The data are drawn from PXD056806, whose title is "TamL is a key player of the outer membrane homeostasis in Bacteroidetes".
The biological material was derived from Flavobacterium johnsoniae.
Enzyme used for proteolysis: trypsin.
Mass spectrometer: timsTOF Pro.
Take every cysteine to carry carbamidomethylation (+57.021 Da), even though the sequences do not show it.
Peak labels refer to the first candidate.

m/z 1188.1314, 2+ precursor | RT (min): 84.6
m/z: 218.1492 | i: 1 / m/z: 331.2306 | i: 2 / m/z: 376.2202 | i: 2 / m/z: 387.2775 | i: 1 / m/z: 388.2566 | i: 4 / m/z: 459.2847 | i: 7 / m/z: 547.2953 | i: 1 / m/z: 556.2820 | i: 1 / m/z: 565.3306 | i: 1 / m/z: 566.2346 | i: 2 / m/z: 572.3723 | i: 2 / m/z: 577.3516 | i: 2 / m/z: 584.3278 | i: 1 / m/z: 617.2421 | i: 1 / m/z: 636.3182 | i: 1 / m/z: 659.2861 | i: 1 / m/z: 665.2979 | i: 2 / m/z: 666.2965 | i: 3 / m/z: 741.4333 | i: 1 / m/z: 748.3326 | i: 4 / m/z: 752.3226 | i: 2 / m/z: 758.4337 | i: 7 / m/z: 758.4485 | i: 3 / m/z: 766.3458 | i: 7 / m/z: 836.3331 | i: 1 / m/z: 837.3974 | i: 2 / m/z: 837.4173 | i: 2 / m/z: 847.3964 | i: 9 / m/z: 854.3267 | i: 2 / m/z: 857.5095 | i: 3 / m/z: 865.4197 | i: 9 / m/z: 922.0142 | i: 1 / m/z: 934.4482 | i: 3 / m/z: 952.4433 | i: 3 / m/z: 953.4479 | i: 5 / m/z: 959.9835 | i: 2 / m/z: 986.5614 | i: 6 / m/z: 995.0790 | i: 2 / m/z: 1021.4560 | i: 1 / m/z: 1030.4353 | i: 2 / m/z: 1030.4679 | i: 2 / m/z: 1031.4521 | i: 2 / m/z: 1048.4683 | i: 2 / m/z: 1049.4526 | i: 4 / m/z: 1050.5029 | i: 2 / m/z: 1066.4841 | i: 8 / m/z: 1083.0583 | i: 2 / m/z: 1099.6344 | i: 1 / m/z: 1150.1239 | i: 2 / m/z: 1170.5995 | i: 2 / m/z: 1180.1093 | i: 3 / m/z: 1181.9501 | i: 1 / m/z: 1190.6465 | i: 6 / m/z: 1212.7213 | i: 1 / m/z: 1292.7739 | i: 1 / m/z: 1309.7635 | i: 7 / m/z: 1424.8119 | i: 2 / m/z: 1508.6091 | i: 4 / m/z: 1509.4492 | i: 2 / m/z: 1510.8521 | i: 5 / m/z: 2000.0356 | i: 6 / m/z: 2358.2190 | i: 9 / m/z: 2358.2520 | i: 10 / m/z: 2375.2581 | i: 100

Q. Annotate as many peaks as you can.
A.
ion	m/z
y2+	218.1492
y3+	331.2306
b3+	376.2202
y4+	388.2566
y5+	459.2847
y6+	572.3723
b5+	665.2979
b6-H2O+	748.3326
y8+	758.4337
b6+	766.3458
a7+	837.4173
b7-H2O+	847.3964
y9+	857.5095
b7+	865.4197
b8-H2O+	934.4482
b8+	952.4433
y10+	986.5614
b9-H2O+	1048.4683
b9-NH3+	1049.4526
b9+	1066.4841
y11+	1099.6344
y12+	1212.7213
y13+	1309.7635
y15+	1510.8521
y19+	2000.0356
precursor+	2375.2581

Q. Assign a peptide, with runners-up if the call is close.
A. VLYCETVSNPLLEVADIAGLAK, probability 99%

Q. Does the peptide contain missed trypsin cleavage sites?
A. No missed cleavages.

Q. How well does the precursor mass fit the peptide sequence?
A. Since the calculated m/z is 1188.1300, the error works out to +1.2 ppm.